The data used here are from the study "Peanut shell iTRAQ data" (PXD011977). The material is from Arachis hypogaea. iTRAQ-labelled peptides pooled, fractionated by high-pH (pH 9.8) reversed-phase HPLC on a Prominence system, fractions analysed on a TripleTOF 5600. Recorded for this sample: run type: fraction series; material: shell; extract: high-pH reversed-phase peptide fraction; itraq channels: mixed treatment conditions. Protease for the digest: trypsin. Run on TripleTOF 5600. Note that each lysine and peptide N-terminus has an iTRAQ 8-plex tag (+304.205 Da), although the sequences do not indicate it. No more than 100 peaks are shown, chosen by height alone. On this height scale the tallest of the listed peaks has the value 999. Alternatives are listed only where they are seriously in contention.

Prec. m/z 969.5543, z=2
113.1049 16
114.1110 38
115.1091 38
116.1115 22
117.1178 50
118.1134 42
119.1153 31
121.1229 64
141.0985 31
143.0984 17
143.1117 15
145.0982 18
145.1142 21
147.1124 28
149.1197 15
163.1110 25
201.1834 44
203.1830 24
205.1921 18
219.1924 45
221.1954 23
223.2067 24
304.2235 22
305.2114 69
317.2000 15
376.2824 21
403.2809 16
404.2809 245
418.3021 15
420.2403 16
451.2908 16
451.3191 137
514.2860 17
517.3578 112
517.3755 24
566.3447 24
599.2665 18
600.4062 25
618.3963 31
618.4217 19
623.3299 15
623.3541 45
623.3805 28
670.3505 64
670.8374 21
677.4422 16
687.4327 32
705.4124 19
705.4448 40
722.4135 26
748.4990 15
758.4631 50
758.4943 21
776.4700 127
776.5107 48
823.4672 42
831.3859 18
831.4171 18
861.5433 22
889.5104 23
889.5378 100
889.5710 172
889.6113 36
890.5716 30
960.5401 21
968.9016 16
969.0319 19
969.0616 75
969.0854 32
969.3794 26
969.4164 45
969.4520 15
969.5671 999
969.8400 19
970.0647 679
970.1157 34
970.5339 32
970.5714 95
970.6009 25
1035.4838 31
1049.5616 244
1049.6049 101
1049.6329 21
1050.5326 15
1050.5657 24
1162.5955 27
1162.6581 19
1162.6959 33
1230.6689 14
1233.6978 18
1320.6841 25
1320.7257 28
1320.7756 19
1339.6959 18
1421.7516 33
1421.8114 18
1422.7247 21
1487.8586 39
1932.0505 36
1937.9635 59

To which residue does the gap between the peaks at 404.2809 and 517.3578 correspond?
The interval measures 113.0769 and matches leucine or isoleucine (L/I), residue mass 113.0841.

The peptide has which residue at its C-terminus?
Lysine, K.

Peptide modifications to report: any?
Nope.

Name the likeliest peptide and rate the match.
1) VITSAIPETVGDK, high

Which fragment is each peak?
451.3191 is y1, 566.3447 is y2, 623.3541 is y3, 823.4672 is y5, 1049.5616 is y7, 1162.6581 is y8, 1233.6978 is y9, 1320.7257 is y10, 1421.7516 is y11, 404.2809 is b1, 517.3578 is b2, 618.4217 is b3, 705.4448 is b4, 776.4700 is b5, 889.5710 is b6, 705.4124 is y4-NH3, 600.4062 is b3-H2O, 687.4327 is b4-H2O, 758.4631 is b5-H2O, 376.2824 is a1, 969.5671 is p 2+, 599.2665 is int PETVGD, 305.2114 is cleaved tag, 113.1049 is tag reporter, 114.1110 is tag reporter, 115.1091 is tag reporter, 116.1115 is tag reporter, 117.1178 is tag reporter, 118.1134 is tag reporter, 119.1153 is tag reporter, 121.1229 is tag reporter, 890.5716 is b6 M+1, 970.0647 is p 2+ M+1, 970.5714 is p 2+ M+2

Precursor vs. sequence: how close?
Error in ppm: -18.3 (calculated m/z 969.5720).

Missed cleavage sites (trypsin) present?
No missed cleavages.